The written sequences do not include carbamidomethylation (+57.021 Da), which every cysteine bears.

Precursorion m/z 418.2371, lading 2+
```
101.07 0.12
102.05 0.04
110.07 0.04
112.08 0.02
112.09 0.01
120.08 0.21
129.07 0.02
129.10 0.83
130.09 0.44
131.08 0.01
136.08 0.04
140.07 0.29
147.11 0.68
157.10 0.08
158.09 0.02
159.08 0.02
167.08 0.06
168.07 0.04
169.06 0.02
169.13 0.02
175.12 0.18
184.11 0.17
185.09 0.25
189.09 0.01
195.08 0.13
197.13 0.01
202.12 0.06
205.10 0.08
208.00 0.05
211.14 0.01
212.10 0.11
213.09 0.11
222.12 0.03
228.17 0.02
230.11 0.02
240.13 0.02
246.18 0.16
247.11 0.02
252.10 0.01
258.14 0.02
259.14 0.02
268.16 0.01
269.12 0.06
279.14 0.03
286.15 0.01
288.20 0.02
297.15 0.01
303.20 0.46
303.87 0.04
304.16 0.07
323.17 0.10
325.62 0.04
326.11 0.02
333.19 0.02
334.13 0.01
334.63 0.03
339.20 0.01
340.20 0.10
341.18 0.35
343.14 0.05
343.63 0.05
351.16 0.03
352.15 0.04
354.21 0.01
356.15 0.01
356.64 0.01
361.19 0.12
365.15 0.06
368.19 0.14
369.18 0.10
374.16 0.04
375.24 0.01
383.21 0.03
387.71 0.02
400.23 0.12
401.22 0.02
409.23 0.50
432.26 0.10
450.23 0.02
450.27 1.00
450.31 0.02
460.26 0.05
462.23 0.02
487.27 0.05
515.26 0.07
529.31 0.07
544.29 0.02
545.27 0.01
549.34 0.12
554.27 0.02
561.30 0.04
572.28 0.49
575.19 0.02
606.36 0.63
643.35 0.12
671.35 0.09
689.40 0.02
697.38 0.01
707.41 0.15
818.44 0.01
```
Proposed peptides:
#1 QTGVFGVK [99%]
Modified residues: none; Precursor error: -0.4 ppm; Matched intensity: 69%; Precursor neutral mass: 834.460 Da
Ions assigned: 147.11 y1 | 246.18 y2 | 303.20 y3 | 450.27 y4 | 549.34 y5 | 606.36 y6 | 707.41 y7 | 354.21 y7++ | 230.11 b2 | 129.10 y1-H2O | 130.09 y1-NH3 | 228.17 y2-H2O | 432.26 y4-H2O | 689.40 y7-H2O | 212.10 b2-H2O | 213.09 b2-NH3 | 269.12 b3-H2O | 368.19 b4-H2O | 369.18 b4-NH3 | 515.26 b5-H2O | 572.28 b6-H2O | 671.35 b7-H2O | 101.07 a1 | 202.12 a2 | 259.14 a3 | 409.23 parent-H2O++ | 131.08 int(TG-CO) | 157.10 int(GV) | 159.08 int(TG) | 205.10 int(FG) | 240.13 int(TGV-H2O) | 258.14 int(TGV) | 304.16 int(GVF) | 361.19 int(GVFG) | 120.08 imm. F

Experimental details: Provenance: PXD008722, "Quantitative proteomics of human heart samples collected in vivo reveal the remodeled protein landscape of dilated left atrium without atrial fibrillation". The sample is from Homo sapiens. Sample conditions: material: right atrium biopsy; clinical group: mitral valve regurgitation; fraction: 11. Proteins were cut into peptides with trypsin. Mass spectrometer: Q Exactive. Fragmentation method: HCD.